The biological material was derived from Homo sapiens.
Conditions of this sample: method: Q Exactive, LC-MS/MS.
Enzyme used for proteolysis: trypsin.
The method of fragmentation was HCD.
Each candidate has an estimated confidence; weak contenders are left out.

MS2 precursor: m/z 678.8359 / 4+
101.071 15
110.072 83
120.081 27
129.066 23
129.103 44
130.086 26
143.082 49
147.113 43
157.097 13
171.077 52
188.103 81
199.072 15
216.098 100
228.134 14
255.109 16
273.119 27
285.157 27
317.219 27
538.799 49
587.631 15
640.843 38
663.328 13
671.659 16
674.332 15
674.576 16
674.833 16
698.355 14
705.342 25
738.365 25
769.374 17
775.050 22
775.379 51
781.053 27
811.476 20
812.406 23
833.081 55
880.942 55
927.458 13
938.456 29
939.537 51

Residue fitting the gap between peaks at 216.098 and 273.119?
Gap: 57.021 | Match: glycine (G) | Residue mass: 57.021

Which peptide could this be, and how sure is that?
NTGVQVTHN(+0.98)HVEDGFHGAFSFLGLK, probability 0.90 or NTGVQ(+0.98)VTHNHVEDGFHGAFSFLGLK, probability 0.10

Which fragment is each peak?
147.113 y1 +K, 317.219 y3 +GL, 811.476 y7, 939.537 y9 +GA, 538.799 y10++ +H, 640.843 y12++ +GF, 698.355 y13++ +D, 812.406 y15++ +VE, 880.942 y16++ +H, 587.631 y16+++, 938.456 y17++ +N(+0.98), 671.659 y18+++ +H, 705.342 y19+++ +T, 738.365 y20+++ +V, 781.053 y21+++ +Q, 833.081 y23+++ +GV, 216.098 b2 +NT, 273.119 b3 +G, 129.103 y1-H2O, 130.086 y1-NH3, 199.072 b2-NH3, 255.109 b3-H2O, 188.103 a2, 674.332 parent-H2O++++, 674.576 parent-NH3++++, 129.066 GA internal, 157.097 GV internal, 228.134 VQ internal, 285.157 GVQ internal, 101.071 immonium Q, 110.072 immonium H, 120.081 immonium F, 674.833 parent-NH3++++ isotope